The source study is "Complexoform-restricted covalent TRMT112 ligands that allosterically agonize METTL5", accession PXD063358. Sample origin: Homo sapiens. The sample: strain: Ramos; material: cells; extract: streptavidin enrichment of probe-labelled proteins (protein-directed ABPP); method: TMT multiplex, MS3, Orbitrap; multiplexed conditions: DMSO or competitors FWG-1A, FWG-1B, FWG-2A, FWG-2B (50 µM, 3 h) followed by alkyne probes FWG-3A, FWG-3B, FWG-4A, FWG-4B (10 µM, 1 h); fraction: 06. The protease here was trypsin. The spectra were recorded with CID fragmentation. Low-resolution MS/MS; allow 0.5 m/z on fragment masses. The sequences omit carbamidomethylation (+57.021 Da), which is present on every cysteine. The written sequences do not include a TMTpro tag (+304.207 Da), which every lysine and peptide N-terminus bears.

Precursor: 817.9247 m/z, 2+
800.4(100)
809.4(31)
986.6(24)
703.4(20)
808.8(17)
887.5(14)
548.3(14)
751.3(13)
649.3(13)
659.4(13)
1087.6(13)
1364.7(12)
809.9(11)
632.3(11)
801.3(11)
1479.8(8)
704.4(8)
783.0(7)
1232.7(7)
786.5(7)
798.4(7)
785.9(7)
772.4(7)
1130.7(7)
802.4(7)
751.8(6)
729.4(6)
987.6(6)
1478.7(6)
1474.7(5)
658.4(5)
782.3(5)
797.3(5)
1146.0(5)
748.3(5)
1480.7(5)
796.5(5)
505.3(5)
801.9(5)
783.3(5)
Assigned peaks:
parent-H2O++	809.4
b7	986.6
b4	703.4
b6	887.5
y4	548.3
b11++	751.3
y5	649.3
b8	1087.6
b10	1364.7
b3	632.3
b4 isotope	704.4
b9-H2O	1232.7
b5-H2O	798.4
b7 isotope	987.6
y6	748.3
a2	505.3
Candidates, best first:
  NNVAIAVTYNHD (0.99)
Elemental formula: C65[13C]7H112N18[15N]2O23
Calculated mass: 1633.8385 Da
Error: -2.2 ppm
Protein match: Methylcrotonoyl-CoA carboxylase subunit alpha, mitochondrial (MCCC1, Q96RQ3)
Order not fixed by the main ion series: N1-V3, I5-A6, Y9-N10